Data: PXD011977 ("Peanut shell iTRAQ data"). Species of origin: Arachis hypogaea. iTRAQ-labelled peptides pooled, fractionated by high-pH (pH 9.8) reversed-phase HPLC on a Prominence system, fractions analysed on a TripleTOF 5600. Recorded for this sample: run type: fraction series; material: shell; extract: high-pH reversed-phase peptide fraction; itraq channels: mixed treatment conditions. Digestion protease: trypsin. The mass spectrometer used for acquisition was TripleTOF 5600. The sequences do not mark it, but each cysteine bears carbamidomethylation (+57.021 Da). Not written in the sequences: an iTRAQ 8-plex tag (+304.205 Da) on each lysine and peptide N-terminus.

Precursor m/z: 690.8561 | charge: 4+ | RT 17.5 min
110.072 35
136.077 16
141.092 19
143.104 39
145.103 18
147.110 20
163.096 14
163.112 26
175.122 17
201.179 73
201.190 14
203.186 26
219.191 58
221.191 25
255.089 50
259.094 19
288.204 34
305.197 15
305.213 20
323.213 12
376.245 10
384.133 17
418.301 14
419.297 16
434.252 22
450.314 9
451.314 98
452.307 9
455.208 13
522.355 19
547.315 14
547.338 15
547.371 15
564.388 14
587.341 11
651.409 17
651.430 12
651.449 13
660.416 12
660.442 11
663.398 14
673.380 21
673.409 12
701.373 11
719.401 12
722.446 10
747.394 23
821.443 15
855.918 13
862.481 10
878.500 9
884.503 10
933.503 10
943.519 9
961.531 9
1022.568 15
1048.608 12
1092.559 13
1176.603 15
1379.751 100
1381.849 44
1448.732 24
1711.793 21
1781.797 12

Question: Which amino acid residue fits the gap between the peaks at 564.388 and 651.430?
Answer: The residue matching the gap of 87.042 is serine (S), residue mass 87.032.

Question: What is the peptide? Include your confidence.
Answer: ELISHYESQGM[+15.9949]DAQEASIK
Probability correct: 0.99

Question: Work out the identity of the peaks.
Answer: 110.07: immonium H, 136.08: immonium Y, 434.25: b1, 451.31: y1, 547.34: b2, 547.37: y2-NH3, 564.39: y2, 651.43: y3, 660.42: b3, 855.92: b12^2, 884.50: b5, 1176.60: b7, 1448.73: b10, 1781.80: b13

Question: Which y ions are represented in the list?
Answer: y1, y2 and y3.

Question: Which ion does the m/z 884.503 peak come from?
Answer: The annotation at m/z 884.503 is b5, which stands for the first 5 residues (ELISH), charge 1+.

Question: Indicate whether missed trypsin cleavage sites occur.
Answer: The peptide contains none.

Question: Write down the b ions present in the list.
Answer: b1, b2, b3, b5, b7, b10, b12 and b13.